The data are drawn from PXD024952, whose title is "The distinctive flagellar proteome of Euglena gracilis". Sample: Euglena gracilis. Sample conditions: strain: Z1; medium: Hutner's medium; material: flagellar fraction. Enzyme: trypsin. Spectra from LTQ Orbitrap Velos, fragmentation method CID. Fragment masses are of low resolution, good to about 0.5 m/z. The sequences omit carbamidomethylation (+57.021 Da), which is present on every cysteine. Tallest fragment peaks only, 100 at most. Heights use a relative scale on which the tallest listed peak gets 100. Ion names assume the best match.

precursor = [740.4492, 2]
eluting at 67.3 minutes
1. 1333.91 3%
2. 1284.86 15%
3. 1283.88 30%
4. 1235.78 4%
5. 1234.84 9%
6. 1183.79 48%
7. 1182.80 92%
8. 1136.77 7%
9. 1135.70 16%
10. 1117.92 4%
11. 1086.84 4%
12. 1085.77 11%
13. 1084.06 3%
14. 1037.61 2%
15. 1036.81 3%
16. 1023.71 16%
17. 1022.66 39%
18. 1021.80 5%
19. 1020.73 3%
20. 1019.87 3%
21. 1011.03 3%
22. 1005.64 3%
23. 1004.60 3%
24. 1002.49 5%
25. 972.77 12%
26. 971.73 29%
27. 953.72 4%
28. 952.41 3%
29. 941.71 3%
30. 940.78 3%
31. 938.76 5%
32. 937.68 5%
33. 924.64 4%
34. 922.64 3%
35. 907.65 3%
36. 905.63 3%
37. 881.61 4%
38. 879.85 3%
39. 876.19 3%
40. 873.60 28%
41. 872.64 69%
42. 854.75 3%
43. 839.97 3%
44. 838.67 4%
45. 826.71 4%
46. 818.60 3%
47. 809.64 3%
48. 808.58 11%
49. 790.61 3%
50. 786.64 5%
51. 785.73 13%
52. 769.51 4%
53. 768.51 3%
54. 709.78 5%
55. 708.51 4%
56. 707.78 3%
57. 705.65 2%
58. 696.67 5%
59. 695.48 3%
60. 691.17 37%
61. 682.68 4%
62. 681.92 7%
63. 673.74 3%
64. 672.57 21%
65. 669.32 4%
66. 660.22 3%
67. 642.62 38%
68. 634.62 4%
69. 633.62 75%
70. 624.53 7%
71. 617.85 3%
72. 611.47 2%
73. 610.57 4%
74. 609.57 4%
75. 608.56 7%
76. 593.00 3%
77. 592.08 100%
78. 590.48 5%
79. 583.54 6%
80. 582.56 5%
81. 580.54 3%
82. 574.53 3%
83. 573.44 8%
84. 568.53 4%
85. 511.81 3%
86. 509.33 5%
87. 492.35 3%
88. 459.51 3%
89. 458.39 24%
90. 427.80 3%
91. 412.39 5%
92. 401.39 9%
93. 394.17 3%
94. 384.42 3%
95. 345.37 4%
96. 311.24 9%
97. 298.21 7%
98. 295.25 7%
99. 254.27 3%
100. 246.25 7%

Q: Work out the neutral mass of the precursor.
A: A neutral mass of 1478.884 Da follows from (m/z − 1.00728) × 2.

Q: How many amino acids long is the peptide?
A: Its length is 14 residues.

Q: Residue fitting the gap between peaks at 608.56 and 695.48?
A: Delta = 86.92; match: serine (S) (residue mass 87.03).

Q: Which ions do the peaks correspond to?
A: 246.25 y_2 +VK, 345.37 y_3 +V, 458.39 y_4 +L, 573.44 y_5 +D, 672.57 y_6 +V, 785.73 y_7 +I, 872.64 y_8 +S, 971.73 y_9 +V, 1085.77 y_10 +N, 1182.80 y_11 +P, 592.08 y_11++, 1283.88 y_12 +T, 642.62 y_12++, 691.17 y_13++ +P, 298.21 b_3 +VPT, 509.33 b_5 +PN, 608.56 b_6 +V, 695.48 b_7 +S, 808.58 b_8 +I, 907.65 b_9 +V, 1022.66 b_10 +D, 1135.70 b_11 +L, 1234.84 b_12 +V, 1333.91 b_13 +V, 953.72 y_9-H2O, 633.62 y_12-H2O++, 492.35 b_5-NH3, 590.48 b_6-H2O, 790.61 b_8-H2O, 1004.60 b_10-H2O, 580.54 a_6, 459.51 y_4 M+1, 574.53 y_5 M+1, 673.74 y_6 M+1, 786.64 y_7 M+1, 809.64 b_8 M+1, 873.60 y_8 M+1, 972.77 y_9 M+1, 1023.71 b_10 M+1, 1086.84 y_10 M+1, 1136.77 b_11 M+1, 1183.79 y_11 M+1, 1235.78 b_12 M+1, 1284.86 y_12 M+1

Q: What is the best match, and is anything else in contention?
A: VPTPNVSIVDLVVK - 99%

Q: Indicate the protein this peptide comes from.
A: Glyceraldehyde-3-phosphate dehydrogenase (A0A0S3IUP6), residues 360 to 373; it is shared, with other genes numbering 1.

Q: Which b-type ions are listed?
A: b3, b5, b6, b7, b8, b9, b10, b11, b12 and b13.